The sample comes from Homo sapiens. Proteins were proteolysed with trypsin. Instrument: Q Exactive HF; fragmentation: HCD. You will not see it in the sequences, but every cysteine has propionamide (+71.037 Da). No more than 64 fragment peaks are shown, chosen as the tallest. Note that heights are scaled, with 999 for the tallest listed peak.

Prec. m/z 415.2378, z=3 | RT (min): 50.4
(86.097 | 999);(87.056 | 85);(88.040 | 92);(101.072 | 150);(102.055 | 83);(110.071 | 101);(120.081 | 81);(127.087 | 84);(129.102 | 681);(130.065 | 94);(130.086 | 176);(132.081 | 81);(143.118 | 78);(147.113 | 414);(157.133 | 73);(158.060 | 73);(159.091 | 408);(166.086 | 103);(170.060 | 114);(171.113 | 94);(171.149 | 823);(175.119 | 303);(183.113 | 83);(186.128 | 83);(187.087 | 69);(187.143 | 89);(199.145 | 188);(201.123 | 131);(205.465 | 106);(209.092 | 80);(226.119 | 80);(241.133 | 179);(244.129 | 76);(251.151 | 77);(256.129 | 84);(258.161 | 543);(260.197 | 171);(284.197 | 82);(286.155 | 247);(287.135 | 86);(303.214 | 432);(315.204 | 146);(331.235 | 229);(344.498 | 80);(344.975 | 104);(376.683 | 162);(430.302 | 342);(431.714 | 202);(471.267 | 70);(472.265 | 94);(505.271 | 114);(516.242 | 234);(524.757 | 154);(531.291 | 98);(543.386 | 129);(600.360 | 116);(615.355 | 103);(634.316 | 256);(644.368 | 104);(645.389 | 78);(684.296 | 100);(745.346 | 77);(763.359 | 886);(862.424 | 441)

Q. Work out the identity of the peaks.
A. 147.113 y1, 260.197 y2, 331.235 y3, 430.302 y4, 543.386 y5, 244.129 b2, 287.135 b5++, 129.102 y1-H2O, 130.086 y1-NH3, 226.119 b2-H2O, 684.296 b6-NH3, 88.040 a1, 284.197 internal IVA, 86.097 immonium L/I, 87.056 immonium N, 101.072 immonium Q

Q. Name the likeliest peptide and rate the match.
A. DKNTNQIVAIK (prob. 0.99)

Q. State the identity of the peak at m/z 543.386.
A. The ion at m/z 543.386 is y5, corresponding to the last 5 residues (IVAIK), charge 1+.

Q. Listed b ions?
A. b2 and b5.

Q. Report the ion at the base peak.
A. It is immonium L/I at m/z 86.097: the immonium ion of leucine or isoleucine.